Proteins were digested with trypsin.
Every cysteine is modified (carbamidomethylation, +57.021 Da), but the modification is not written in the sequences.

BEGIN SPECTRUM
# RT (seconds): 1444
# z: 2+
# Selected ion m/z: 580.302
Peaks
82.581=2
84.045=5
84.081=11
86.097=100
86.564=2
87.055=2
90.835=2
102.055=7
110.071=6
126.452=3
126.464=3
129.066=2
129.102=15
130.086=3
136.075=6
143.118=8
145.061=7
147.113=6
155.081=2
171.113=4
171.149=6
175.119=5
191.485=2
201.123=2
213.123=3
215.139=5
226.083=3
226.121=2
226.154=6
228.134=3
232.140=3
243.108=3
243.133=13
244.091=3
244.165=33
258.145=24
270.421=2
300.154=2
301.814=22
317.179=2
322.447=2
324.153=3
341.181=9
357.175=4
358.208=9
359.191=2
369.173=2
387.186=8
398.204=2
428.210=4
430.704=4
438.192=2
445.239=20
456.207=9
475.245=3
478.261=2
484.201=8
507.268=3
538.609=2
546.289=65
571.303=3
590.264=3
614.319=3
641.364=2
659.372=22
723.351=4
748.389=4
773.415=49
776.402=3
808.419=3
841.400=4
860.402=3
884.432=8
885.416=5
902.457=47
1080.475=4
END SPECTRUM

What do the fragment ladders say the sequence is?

For the precursor at m/z 580.302 in charge state 2+, the neutral mass is 1158.589 Da.

We read the y series from the C-terminus, starting from water plus a proton (19.018):
y1 147.113: +128.095 = K
y2 244.165: +97.052 = P
y3 358.208: +114.043 = N
y4 445.239: +87.031 = S
y5 546.289: +101.050 = T
y6 659.372: +113.083 = L/I
y7 773.415: +114.043 = N
y8 902.457: +129.042 = E
Intact peptide (MH+) less the final y ion: 257.14 = perhaps E + K, or R + T (order unknown)

b series from the N-terminal end, starting value H+ (1.007):
b2 145.061: +144.054 = perhaps G + S (order unknown)
b3 258.145: +113.084 = L/I
b4 387.186: +129.041 = E
b6 614.319: +227.133 = perhaps A + R, or L/I + N, or Q + V (order unknown)

From these steps alone: [144.054 Da]LENLTSNPK. Any L could be I.

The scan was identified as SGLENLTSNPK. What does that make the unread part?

SG accounts for the 144.054 gap (calc. 144.053).
The whole peptide comes to 1158.588 Da, against 1158.589 measured.

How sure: 99%
Labelled peaks: y1 at 147.113, y2 at 244.165, y3 at 358.208, y4 at 445.239, y5 at 546.289, y6 at 659.372, y7 at 773.415, y8 at 902.457, b2 at 145.061, b3 at 258.145, b4 at 387.186, b6 at 614.319, y1-H2O at 129.102, y1-NH3 at 130.086, y2-H2O at 226.154, y3-NH3 at 341.181, y4-NH3 at 428.210, y6-H2O at 641.364, b4-H2O at 369.173, b5-NH3 at 484.201, a4 at 359.191, int(GL-CO) at 143.118, int(GL) at 171.113, int(LT) at 215.139, int(EN-H2O) at 226.083, int(NL) at 228.134, int(LE) at 243.133, int(EN) at 244.091, int(GLE) at 300.154, int(LEN) at 357.175, imm(E-H2O) at 84.045, imm(K-NH3) at 84.081, imm(L/I) at 86.097, imm(N) at 87.055, imm(E) at 102.055